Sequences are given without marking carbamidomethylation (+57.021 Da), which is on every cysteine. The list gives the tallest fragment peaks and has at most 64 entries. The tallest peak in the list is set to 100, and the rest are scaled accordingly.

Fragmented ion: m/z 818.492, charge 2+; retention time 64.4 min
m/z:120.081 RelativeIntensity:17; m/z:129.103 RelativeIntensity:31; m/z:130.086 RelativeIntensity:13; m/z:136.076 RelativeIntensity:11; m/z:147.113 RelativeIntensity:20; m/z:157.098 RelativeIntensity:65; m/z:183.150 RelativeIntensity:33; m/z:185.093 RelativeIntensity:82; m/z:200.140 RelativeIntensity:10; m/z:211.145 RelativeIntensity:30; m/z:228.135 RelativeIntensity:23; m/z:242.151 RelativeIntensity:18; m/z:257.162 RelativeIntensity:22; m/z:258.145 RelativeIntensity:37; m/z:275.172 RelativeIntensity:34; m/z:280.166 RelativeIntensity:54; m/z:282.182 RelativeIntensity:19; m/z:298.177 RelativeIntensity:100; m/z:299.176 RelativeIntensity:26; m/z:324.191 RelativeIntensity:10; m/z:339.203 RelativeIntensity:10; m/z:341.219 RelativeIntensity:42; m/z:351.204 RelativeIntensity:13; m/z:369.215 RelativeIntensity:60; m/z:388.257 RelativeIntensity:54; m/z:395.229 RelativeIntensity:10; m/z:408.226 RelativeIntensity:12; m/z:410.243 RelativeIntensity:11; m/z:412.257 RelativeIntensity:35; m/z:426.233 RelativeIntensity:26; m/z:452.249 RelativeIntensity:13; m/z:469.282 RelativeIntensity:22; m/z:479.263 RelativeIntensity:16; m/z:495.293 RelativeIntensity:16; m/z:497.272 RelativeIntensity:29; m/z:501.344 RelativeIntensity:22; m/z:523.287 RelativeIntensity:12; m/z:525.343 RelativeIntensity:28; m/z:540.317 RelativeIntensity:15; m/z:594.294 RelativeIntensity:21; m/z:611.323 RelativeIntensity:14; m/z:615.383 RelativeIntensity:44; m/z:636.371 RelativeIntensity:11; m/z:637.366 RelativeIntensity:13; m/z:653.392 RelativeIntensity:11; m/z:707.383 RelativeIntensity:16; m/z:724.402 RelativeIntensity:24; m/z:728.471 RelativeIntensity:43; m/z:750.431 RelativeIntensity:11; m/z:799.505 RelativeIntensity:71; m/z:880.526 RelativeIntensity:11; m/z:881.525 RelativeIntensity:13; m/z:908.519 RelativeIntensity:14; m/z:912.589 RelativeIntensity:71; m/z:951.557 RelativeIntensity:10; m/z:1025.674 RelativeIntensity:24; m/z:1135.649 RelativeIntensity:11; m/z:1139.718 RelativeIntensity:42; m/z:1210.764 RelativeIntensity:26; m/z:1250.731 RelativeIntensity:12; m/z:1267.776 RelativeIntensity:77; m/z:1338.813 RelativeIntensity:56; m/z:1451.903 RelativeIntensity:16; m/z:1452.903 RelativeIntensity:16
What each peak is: 147.113 (y1 +K), 275.172 (y2 +Q), 388.257 (y3 +L), 501.344 (y4 +I), 615.383 (y5 +N), 728.471 (y6 +L), 799.505 (y7 +A), 912.589 (y8 +L), 1025.674 (y9 +L), 1139.718 (y10 +N), 1210.764 (y11 +A), 1267.776 (y12 +G), 1338.813 (y13 +A), 1451.903 (y14 +L), 185.093 (b2 +SP), 298.177 (b3 +L), 369.215 (b4 +A), 426.233 (b5 +G), 497.272 (b6 +A), 724.402 (b8 +NL), 908.519 (b10 +LA), 1135.649 (b12 +LN), 129.103 (y1-H2O), 130.086 (y1-NH3), 257.162 (y2-H2O), 258.145 (y2-NH3), 280.166 (b3-H2O), 351.204 (b4-H2O), 408.226 (b5-H2O), 479.263 (b6-H2O), 594.294 (b7-NH3), 157.098 (a2), 341.219 (a4), 469.282 (a6), 880.526 (a10), 183.150 (int PL-CO), 200.140 (int NL-CO), 211.145 (int PL), 228.135 (int NL), 242.151 (int LQ), 282.182 (int PLA), 339.203 (int PLAG), 410.243 (int PLAGA), 412.257 (int ANLL), 1452.903 (y14 13C)
Likeliest peptide: SPLAGANLLALNILQK, probability 99%
Molecular formula: C74H130N20O21
Share of listed intensity explained: 85%
Backbone bonds with an ion: 14 of 15
Protein's organism: Gibberella zeae
Neutral mass: 1634.969 Da
Residues the ladder does not order: S1-P2

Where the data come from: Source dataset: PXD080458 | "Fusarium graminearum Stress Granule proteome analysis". organism=Fusarium graminearum. Sample conditions: extract: stress granule-enriched fraction. Digested with trypsin. MS/MS acquired on Q Exactive.